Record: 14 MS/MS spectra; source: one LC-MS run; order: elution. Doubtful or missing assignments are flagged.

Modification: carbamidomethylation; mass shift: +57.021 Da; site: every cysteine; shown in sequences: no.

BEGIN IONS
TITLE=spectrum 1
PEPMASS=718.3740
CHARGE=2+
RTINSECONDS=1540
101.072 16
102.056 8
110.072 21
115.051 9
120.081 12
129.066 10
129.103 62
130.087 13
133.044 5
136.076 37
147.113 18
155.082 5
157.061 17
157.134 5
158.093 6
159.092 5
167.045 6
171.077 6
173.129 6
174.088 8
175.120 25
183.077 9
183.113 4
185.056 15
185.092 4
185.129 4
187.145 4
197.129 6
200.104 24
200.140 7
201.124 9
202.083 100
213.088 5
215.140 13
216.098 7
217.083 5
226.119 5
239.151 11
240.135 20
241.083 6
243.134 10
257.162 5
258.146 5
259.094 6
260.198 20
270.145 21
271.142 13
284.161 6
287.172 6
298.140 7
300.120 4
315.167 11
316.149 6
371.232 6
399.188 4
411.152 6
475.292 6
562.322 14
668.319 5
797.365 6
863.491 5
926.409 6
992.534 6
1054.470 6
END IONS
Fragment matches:
y2 +KI 260.20
y4 +SQ 475.29
y5 +S 562.32
y8 +STI 863.49
y9 +E 992.53
b2 +SN 202.08
b3 +I 315.17
y3-NH3 371.23
b2-NH3 185.06
b3-NH3 298.14
a2 174.09
a3 287.17
Q immonium 101.07
E immonium 102.06
Match: SNIEESTISSQKI
Match confidence: 99%
Other possibilities: none in contention
Theoretical neutral mass: 1434.7202 Da
Share of listed intensity explained: 31%
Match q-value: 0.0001
Source protein: Internexin neuronal intermediate filament protein alpha (INA, H0V286)
Protein's organism: Cavia porcellus

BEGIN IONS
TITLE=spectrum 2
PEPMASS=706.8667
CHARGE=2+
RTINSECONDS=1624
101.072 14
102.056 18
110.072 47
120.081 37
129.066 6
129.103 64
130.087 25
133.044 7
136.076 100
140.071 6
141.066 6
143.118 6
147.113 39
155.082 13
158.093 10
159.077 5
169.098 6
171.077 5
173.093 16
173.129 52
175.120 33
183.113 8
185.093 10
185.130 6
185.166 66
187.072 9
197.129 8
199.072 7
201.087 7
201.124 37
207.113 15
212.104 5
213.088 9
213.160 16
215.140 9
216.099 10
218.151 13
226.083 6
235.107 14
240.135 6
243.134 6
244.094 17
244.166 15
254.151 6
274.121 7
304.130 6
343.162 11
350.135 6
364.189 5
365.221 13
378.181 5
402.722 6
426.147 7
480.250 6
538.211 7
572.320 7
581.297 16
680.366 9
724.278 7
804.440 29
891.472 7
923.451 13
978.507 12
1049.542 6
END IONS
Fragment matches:
y1 +R 175.12
y8 804.44
y8++ 402.72
y9 +S 891.47
y10 +S 978.51
y11 +A 1049.54
b2 +TV 201.12
b3 +Y 364.19
y1-NH3 158.09
b2-H2O 183.11
a2 173.13
int PGG 212.10
int ASSP 343.16
F immonium 120.08
Y immonium 136.08
Match: TVYASSPGGAFVTR
Match confidence: 90%
Other possibilities: none in contention
Theoretical neutral mass: 1411.7096 Da
Share of listed intensity explained: 36%
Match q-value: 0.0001
Source protein: Vimentin (Vim, B5A9S3)
Protein's organism: Cavia porcellus

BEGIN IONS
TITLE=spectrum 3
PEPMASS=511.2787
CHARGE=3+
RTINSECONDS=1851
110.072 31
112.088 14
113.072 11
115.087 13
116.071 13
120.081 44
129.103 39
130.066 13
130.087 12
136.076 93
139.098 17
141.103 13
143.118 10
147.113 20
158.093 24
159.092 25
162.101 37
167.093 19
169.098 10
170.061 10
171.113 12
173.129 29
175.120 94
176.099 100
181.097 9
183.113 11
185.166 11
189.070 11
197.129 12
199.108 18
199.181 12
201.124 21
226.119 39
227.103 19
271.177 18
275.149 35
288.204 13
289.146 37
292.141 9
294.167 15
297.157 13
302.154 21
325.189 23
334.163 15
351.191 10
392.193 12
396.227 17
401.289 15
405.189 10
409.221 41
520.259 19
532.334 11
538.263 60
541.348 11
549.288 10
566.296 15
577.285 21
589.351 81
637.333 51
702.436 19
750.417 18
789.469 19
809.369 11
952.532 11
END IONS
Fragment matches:
y1 +R 175.12
y3 +YA 409.22
y4 +E 538.26
y5 +V 637.33
y6 +L 750.42
b2 +AP 169.10
b3 +Q 297.16
b4 +V 396.23
y1-NH3 158.09
y3-NH3 392.19
y4-H2O 520.26
b6-H2O 566.30
a2 141.10
int PQV 325.19
R-NH3 immonium 112.09
Y immonium 136.08
Match: APQVSTPTLVEYAR
Match confidence: 99%
Other possibilities: none in contention
Theoretical neutral mass: 1530.8042 Da
Share of listed intensity explained: 34%
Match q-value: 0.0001
Source protein: Albumin (ALB, Q6WDN9)
Protein's organism: Cavia porcellus

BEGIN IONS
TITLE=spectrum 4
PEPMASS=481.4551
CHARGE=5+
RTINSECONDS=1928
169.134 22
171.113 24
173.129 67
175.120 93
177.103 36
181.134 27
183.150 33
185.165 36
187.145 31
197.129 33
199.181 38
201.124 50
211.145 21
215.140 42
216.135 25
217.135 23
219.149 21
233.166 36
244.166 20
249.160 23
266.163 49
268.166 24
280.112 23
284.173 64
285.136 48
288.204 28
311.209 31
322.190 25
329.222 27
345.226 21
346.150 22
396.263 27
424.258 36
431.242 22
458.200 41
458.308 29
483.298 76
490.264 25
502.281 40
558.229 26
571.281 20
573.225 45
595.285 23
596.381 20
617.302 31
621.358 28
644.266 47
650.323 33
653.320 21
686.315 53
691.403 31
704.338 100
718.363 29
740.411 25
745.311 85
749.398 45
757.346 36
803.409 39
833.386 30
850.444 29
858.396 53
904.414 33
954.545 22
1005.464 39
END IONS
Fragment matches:
y2 +HK 284.17
y3 +F 431.24
y4 +A 502.28
y5 +D 617.30
y6 +S 704.34
y7 +V 803.41
b2 +SK 216.14
b3 +L 329.22
b5 +PG 483.30
b6 +I 596.38
b16++ 850.44
y2-H2O 266.16
b3-H2O 311.21
int LPG 268.17
int KLPG 396.26
int DGRE 458.20
Match: SKLPGITADGREDLFVSDAFHK
Match confidence: 90%
Other possibilities: none in contention
Theoretical neutral mass: 2402.2230 Da
Share of listed intensity explained: 28%
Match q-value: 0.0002
Source protein: Antithrombin-III (Q9WTT1)
Protein's organism: Cavia porcellus

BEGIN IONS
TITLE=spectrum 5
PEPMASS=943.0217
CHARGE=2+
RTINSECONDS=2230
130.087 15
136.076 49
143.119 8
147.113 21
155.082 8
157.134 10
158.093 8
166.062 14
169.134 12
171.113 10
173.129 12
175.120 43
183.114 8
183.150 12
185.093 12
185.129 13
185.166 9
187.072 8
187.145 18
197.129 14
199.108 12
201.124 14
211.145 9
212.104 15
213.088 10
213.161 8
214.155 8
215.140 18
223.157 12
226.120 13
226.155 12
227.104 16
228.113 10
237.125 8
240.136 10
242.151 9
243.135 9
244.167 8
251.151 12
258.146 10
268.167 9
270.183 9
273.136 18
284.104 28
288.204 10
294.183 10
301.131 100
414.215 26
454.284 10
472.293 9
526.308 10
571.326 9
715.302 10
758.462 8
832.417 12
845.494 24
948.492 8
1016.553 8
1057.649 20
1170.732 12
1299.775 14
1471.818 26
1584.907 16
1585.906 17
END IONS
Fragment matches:
y1 +R 175.12
y8 758.46
y9 +S 845.49
y11 +LV 1057.65
y12 +I 1170.73
y13 +E 1299.78
y15 +GD 1471.82
y16 +I 1584.91
b2 +YH 301.13
b3 +I 414.22
b6 +GDE 715.30
y1-NH3 158.09
a2 273.14
int IGS-H2O 240.14
int IGS 258.15
Y immonium 136.08
y16 13C 1585.91
Match: YHIGDEILVSGGIGSLVR
Match confidence: 90%
Other possibilities: none in contention
Theoretical neutral mass: 1884.0105 Da
Share of listed intensity explained: 43%
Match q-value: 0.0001
Source protein: Transforming growth factor-beta-induced protein ig-h3 (TGFBI, H0V5Z2)
Protein's organism: Cavia porcellus

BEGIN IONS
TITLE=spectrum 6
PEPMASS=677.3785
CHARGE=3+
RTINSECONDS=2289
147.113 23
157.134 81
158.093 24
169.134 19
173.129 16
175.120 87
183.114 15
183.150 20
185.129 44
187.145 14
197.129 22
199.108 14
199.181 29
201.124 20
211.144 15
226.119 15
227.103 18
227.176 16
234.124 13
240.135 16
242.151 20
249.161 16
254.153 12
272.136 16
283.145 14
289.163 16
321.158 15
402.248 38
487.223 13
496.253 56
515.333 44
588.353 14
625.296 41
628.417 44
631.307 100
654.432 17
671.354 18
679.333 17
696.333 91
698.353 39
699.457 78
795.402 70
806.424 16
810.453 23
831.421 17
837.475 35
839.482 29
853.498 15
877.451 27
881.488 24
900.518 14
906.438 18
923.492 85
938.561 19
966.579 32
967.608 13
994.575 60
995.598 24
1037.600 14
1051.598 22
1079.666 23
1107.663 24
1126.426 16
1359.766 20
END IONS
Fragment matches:
y1 +R 175.12
y4 +SAY 496.25
y5 +E 625.30
y6 +A 696.33
y7 +V 795.40
y12 1359.77
y15++ +SAR 837.48
y17++ +GD 923.49
b2 +AL 185.13
b3 +G 242.15
b7 671.35
b9 +PI 881.49
b10 +L 994.58
b11 +L 1107.66
y1-NH3 158.09
y2-NH3 321.16
y8-NH3 906.44
a2 157.13
a9 853.50
a10 966.58
a11 1079.67
int PI-CO 183.15
int IL-CO 199.18
int PI 211.14
int IL 227.18
Match: ALGDSARPILLQVAESAYR
Match confidence: 99%
Other possibilities: none in contention
Theoretical neutral mass: 2029.0956 Da
Share of listed intensity explained: 51%
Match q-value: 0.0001
Source protein: Electrogenic aspartate/glutamate antiporter SLC25A13, mitochondrial (SLC25A13, A0A286XNQ1)
Protein's organism: Cavia porcellus

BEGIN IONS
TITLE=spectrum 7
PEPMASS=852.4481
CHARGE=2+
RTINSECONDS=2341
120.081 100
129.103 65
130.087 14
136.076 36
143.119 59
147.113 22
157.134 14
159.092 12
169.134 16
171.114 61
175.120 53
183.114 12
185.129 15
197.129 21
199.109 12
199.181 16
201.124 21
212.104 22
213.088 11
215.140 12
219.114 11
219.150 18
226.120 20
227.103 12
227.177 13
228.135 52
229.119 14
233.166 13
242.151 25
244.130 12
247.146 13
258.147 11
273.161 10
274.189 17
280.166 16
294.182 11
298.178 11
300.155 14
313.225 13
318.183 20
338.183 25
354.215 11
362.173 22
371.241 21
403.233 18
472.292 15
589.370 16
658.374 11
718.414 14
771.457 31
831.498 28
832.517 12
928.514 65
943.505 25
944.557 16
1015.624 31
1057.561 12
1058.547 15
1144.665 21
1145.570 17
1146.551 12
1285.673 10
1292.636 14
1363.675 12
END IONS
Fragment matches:
y1 +R 175.12
y2 +V 274.19
y3 +P 371.24
y4 +T 472.29
y5 +W 658.37
y6 +L 771.46
y8 +GD 943.51
y9 +D 1058.55
y10 +S 1145.57
y11 +F 1292.64
y12 +A 1363.68
b2 +AV 171.11
b3 +G 228.14
y3-NH3 354.22
a2 143.12
int GLA 242.15
int TPV-H2O 280.17
int TPV 298.18
F immonium 120.08
W immonium 159.09
Match: AVGLAFSDGDLWTPVR
Match confidence: 99%
Other possibilities: none in contention
Theoretical neutral mass: 1702.8679 Da
Share of listed intensity explained: 42%
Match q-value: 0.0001
Source protein: Complement C4 (C4, P19069)
Protein's organism: Cavia porcellus
Probable second peptide in the scan: GIGSDKEAILELITSR, charge 2, m/z 851.48; its peaks: y5 589.37, y6 718.41, y7 831.50, y9 1015.62, y10 1144.67

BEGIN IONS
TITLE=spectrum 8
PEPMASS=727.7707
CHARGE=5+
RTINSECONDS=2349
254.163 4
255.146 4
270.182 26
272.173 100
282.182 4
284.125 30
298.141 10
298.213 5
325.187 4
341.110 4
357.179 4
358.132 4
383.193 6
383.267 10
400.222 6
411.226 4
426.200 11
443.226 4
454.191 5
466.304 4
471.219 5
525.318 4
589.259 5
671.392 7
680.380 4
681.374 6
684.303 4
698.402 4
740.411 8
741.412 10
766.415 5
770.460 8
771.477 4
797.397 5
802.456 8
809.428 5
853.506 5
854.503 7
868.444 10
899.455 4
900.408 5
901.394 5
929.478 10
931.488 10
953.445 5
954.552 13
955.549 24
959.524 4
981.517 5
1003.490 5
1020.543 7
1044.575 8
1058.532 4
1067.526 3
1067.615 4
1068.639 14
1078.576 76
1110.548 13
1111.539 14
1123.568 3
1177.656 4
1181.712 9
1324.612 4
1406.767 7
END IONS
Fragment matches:
y2 +PR 272.17
y6 671.39
y7 +V 770.46
b4 358.13
b5 +I 471.22
y2-H2O 254.16
y2-NH3 255.15
b4-NH3 341.11
b5-NH3 454.19
a5 443.23
int PAE 298.14
int PQV 325.19
int ENI 357.18
int GVKD 400.22
int PAEL 411.23
Match: GGENIYPAELEDFFHTHPQVQEVQVVGVKDPR
Match confidence: 60%
Other possibilities: other, probability 40%

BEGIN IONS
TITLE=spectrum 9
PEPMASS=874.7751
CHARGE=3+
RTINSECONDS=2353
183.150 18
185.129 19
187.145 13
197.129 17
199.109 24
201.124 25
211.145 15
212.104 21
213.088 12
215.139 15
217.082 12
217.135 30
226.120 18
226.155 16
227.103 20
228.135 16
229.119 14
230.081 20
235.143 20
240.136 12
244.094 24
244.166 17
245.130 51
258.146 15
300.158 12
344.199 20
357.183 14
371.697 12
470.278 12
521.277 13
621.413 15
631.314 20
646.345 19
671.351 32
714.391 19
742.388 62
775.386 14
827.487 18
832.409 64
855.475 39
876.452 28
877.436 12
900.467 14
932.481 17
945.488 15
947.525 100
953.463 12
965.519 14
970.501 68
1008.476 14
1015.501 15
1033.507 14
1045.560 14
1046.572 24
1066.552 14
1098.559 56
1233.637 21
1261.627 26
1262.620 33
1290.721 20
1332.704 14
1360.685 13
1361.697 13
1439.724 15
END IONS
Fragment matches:
y6 646.35
y7 +E 775.39
y8 +G 832.41
y9 +I 945.49
y12 +TDT 1262.62
y13 +V 1361.70
y19++ 1033.51
b4 470.28
b6 +SN 671.35
b7 +A 742.39
b7++ 371.70
b8 +I 855.48
b9 +D 970.50
b10 +Q 1098.56
b11 +Y 1261.63
b11++ 631.31
b12 +V 1360.69
a7 714.39
a11 1233.64
a12 1332.70
int GEG 244.09
int AID 300.16
Match: RAEISNAIDQYVTDTIGEGDDLVK
Match confidence: 99%
Other possibilities: none in contention
Theoretical neutral mass: 2621.2821 Da
Share of listed intensity explained: 42%
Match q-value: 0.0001
Source protein: Bifunctional purine biosynthesis protein ATIC (ATIC, H0VM96)
Protein's organism: Cavia porcellus

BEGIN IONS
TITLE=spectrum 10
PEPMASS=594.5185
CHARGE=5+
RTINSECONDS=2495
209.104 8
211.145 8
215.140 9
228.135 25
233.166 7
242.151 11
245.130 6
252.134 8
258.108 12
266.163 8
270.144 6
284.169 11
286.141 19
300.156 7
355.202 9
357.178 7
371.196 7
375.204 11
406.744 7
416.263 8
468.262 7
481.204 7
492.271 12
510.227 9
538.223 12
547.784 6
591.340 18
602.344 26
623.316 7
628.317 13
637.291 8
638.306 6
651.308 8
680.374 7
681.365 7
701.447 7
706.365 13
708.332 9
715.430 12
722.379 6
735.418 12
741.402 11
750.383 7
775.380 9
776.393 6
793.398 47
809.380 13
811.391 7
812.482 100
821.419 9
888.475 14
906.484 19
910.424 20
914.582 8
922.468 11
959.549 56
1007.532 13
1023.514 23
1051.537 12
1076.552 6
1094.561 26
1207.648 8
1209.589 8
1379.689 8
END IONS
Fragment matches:
y2 +HK 284.17
y4 +HA 492.27
y5 +V 591.34
y6 +D 706.37
y7 +S 793.40
y8 +L 906.48
y9 +T 1007.53
y10 +S 1094.56
y10++ 547.78
y11 +L 1207.65
b3 +VAD 286.14
b4 +A 357.18
b14 1379.69
y2-H2O 266.16
y7-H2O 775.38
y8-H2O 888.48
y10-H2O 1076.55
y13-H2O++ 681.37
int PTA-H2O 252.13
int ADA 258.11
int PTA 270.14
int DAL 300.16
int ADAL 371.20
int HLDD 481.20
Match: VADALTTAVGHLDDLPTALSTLSDVHAHK
Match confidence: 90%
Other possibilities: none in contention
Theoretical neutral mass: 2967.5302 Da
Share of listed intensity explained: 35%
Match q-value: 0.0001
Source protein: Hemoglobin subunit alpha (HBA, P01947)
Protein's organism: Cavia porcellus
Probable second peptide in the scan: NIFPIWALGR, charge 2, m/z 593.85; its peaks: b2 228.14, b3 375.20, y4 416.26, y5 602.34, y6 715.43, y7 812.48, y8 959.55

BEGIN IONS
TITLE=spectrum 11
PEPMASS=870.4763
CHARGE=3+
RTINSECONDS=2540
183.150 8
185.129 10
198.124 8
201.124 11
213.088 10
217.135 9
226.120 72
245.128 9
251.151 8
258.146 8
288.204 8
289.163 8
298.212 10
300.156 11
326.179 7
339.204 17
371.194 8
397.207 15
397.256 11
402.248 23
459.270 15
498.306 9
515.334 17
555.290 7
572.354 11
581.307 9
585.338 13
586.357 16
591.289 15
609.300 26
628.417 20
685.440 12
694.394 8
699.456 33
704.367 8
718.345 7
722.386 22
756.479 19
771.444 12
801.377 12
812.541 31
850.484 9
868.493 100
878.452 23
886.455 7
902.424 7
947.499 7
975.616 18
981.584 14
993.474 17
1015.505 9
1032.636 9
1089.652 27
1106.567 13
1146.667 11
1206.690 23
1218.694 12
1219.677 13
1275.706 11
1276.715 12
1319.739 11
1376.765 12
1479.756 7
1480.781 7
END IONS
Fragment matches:
y3 +HIK 397.26
y4 +T 498.31
y5 +S 585.34
y7 +SV 771.44
y8 +P 868.49
y9 +I 981.58
y11 +PQ 1206.69
y8-H2O 850.48
b6-H2O 555.29
b9-H2O 886.46
int LPQ 339.20
int EGLP 397.21
int PSVSTH 609.30
Match: IGFGPTPFSLSEGLPQIPSVSTHIK
Match confidence: 90%
Other possibilities: none in contention
Theoretical neutral mass: 2608.3901 Da
Share of listed intensity explained: 27%
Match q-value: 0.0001
Source protein: IF rod domain-containing protein (Nefh, H0W8Q3)
Protein's organism: Cavia porcellus
Probable second peptide in the scan: ADIAFLIDGSFNIGQR, charge 2, m/z 868.96; its peaks: b3 300.16, b4 371.19, y8 878.45, y9 993.47, y10 1106.57

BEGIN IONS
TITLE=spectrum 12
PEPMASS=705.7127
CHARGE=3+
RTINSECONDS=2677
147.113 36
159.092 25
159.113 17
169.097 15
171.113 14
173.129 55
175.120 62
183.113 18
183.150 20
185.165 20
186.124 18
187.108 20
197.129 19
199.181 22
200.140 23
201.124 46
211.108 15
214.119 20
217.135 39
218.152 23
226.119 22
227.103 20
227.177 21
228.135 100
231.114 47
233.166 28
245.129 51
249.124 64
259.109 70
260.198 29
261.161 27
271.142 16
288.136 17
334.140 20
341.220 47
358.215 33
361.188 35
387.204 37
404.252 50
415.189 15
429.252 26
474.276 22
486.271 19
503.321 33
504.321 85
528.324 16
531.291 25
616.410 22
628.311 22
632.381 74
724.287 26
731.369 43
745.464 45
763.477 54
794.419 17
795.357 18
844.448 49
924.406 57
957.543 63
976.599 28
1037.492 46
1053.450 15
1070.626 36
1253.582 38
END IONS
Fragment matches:
y1 +K 147.11
y2 +L 260.20
y4 +PF 504.32
y6 +GA 632.38
y7 +L 745.46
b2 +TV 201.12
b8 795.36
b9 +E 924.41
b10 +L 1037.49
b2-H2O 183.11
b12-H2O 1253.58
a2 173.13
int GAP 226.12
int VLGA 341.22
int PFL 358.22
int APFL 429.25
Match: TVIGDHGDELFSVLGAPFLK
Match confidence: 85%
Other possibilities: other, probability 15%
Theoretical neutral mass: 2114.1048 Da
Share of listed intensity explained: 31%
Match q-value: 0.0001

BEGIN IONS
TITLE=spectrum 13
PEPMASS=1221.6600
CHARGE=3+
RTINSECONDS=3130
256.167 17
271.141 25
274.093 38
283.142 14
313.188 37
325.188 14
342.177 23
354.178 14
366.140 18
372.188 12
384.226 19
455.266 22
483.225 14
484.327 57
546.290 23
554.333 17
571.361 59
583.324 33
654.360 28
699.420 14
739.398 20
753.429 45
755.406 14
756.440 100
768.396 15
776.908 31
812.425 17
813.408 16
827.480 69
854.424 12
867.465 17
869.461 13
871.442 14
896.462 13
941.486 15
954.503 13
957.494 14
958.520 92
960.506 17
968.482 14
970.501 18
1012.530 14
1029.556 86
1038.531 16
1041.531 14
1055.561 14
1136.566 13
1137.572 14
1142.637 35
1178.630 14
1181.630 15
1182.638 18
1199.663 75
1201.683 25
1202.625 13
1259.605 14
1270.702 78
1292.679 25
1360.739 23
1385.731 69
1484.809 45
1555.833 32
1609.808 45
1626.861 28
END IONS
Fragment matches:
y4 484.33
y5 +S 571.36
y6 +Q 699.42
y7 +G 756.44
y8 +A 827.48
y9 +M 958.52
y10 +A 1029.56
y11 +L 1142.64
y12 +G 1199.66
y13 +A 1270.70
y14 +D 1385.73
y15 +V 1484.81
y16 +A 1555.83
y17 +A 1626.86
b3 +AQA 271.14
b4 +A 342.18
b5 +L 455.27
b6 +Q 583.32
b7 +A 654.36
b8 +V 753.43
b9 +N 867.47
b10 +S 954.50
b12 +VQ 1181.63
y5-NH3 554.33
y9-NH3 941.49
y10-NH3 1012.53
y12-NH3 1182.64
int AAL 256.17
int ALQ 313.19
int AVNS 372.19
int QAAL 384.23
Match: AQAALQAVNSVQSGNLALAASAAAVDAGLAMAGQSPVLR
Match confidence: 99%
Other possibilities: none in contention
Theoretical neutral mass: 3661.9210 Da
Share of listed intensity explained: 67%
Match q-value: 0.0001
Source protein: Polypyrimidine tract-binding protein 1 (PTBP1, A0A286XA15)
Protein's organism: Cavia porcellus

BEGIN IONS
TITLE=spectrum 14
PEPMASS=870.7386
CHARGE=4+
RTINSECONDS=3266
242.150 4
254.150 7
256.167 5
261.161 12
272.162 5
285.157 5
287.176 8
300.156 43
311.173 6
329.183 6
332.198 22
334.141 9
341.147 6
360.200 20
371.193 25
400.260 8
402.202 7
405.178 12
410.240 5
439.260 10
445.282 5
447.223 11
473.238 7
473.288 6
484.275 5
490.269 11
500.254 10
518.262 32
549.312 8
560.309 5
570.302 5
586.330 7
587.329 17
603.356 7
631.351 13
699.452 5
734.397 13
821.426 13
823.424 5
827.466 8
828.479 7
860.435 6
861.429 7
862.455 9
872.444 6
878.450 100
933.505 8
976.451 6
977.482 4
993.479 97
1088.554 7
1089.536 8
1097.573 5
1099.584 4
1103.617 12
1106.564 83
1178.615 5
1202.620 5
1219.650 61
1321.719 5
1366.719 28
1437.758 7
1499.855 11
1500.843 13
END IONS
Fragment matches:
y5 549.31
y8 +EAL 862.46
y9 +A 933.51
y11 +GL 1103.62
y14 +PWI 1499.86
b3 +SLA 272.16
b4 +G 329.18
y23-H2O++ 1219.65
b3-H2O 254.15
b4-H2O 311.17
b5-H2O 410.24
b9-NH3 823.42
Match: SLAGVVNAQALTSAFSPHTKPWIGLAEALGTLMK
Match confidence: 60%
Other possibilities: other, probability 40%

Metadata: The study's record names Rattus norvegicus and Cavia porcellus. Whole cochlear tissue from healthy guinea pigs and rats was profiled by label-free proteomics to build a cochlear proteome for each species and to compare protein expression between left and right ears. Proteins were separated by SDS-PAGE and gel slices analysed separately; only a subset of gel-slice runs from one animal per species is present here. Whole cochlea protein extraction, SDS-PAGE separation (about 90 µg protein), in-gel trypsin digestion of gel slices; nanoLC (UltiMate 3000) on Q Exactive Orbitrap, data-dependent top-10 MS/MS, label-free. Experimental condition: run type: fraction series; material: cochlea (whole tissue); health: healthy; extract: SDS-PAGE in-gel trypsin digest; fraction: gel slice 4. Enzyme: trypsin. Peptides were fragmented with HCD and the spectra were recorded on Q Exactive.